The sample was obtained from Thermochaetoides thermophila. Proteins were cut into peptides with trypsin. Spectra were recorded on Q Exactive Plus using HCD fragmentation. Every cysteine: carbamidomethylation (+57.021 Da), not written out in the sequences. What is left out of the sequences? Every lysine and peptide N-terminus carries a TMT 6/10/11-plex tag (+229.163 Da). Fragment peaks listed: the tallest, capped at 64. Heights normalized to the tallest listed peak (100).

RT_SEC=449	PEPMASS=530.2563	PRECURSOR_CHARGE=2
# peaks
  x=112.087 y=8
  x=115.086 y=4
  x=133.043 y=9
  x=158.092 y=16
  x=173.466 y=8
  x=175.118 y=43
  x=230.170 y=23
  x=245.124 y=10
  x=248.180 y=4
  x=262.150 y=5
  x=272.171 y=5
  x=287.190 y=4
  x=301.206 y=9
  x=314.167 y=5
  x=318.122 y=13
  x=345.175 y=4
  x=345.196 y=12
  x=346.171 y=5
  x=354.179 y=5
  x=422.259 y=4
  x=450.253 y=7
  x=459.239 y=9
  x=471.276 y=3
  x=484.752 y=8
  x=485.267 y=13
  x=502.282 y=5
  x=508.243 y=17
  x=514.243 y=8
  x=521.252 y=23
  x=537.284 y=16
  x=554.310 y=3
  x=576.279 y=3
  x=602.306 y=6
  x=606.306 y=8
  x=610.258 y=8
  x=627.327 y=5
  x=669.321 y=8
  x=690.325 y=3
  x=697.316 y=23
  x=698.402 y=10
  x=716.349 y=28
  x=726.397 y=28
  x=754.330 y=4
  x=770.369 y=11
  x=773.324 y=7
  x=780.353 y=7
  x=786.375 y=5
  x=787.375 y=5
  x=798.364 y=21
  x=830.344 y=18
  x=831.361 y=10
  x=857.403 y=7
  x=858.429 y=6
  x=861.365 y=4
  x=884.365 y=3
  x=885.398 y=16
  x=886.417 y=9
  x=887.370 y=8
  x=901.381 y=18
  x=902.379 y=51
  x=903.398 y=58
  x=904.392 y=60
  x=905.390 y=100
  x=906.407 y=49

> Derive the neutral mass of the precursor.
Subtract 1.00728 from the m/z and multiply the result by 2: 1058.498 Da.

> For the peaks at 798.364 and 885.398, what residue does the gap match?
Gap 87.034: serine (S), residue mass 87.032.

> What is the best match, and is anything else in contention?
GYSCTSR
Reliability: very strong

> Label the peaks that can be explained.
y1 = 175.118, precursor-H2O++ = 521.252, tag ion = 230.170, b4 = 697.316, b5 = 798.364, b6 = 885.398, b3 = 537.284, y1-NH3 = 158.092, a5 = 770.369, y2-NH3 = 245.124, imm(C(cam)) = 133.043, imm(R-NH3) = 112.087, a4 = 669.321, y5 = 610.258, b2 = 450.253, a6 = 857.403, b5-H2O = 780.353, y6 = 773.324, y2 = 262.150, y3-NH3 = 346.171, b1 = 287.190, a2 = 422.259